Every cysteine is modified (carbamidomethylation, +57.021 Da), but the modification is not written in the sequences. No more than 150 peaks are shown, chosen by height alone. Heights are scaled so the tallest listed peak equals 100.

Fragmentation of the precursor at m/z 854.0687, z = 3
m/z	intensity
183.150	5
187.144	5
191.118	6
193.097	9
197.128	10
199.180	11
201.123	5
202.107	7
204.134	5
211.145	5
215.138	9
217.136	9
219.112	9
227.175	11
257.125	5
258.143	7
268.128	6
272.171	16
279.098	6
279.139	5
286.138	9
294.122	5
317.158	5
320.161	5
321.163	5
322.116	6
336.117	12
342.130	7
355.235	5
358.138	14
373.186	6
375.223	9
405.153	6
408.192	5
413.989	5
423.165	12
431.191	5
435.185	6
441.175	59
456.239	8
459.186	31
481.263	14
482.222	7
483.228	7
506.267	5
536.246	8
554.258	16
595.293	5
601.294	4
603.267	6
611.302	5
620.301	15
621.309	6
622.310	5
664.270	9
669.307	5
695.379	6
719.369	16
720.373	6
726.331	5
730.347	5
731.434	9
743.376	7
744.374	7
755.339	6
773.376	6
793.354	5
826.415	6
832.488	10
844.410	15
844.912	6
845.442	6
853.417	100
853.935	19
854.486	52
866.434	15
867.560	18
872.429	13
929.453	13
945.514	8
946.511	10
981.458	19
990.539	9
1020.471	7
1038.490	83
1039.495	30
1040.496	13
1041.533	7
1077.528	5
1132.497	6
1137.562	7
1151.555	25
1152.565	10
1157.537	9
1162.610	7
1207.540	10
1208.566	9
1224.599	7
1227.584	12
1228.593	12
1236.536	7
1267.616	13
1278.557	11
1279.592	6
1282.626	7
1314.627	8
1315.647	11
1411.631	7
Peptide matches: {"ILQSS(fo)SEVGYDAMLGDFVNMVEK": 0.30, "ILQSSS(fo)EVGYDAMLGDFVNMVEK": 0.30, "ILQS(fo)SSEVGYDAMLGDFVNMVEK": 0.30}
Positional isomers that this scan does not fully resolve.
Protein: 60 kDa heat shock protein, mitochondrial (Hspd1, P63038)
Protein positions: 494-516
Observed mass: 2559.184 Da
Fragment assignments for the first candidate:
ion	m/z
a2	199.180
b2	227.175
y2-H2O	258.143
internal-EVG-H2O	268.128
internal-EVG	286.138
internal-VGY	320.161
internal-GYD	336.117
b3	355.235
internal-AMLG	373.186
y3	375.223
internal-DAML	431.191
internal-VGYD	435.185
y4	506.267
y5-NH3	603.267
y5	620.301
y5 iso1	621.309
y5 iso2	622.310
y6	719.369
y6 iso1	720.373
y13-NH3++	726.331
b7-H2O	755.339
b7	773.376
y7	866.434
b8	872.429
b9	929.453
y8	981.458
y9-H2O	1020.471
y9	1038.490
y9 iso1	1039.495
y9 iso2	1040.496
y10	1151.555
y10 iso1	1152.565
b11	1207.540
b12	1278.557
y11	1282.626

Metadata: Species sampled: Mus musculus. Sample conditions: strain: C57BL/6; material: jejunum enterocytes. Digested with trypsin. Fragmentation used: HCD.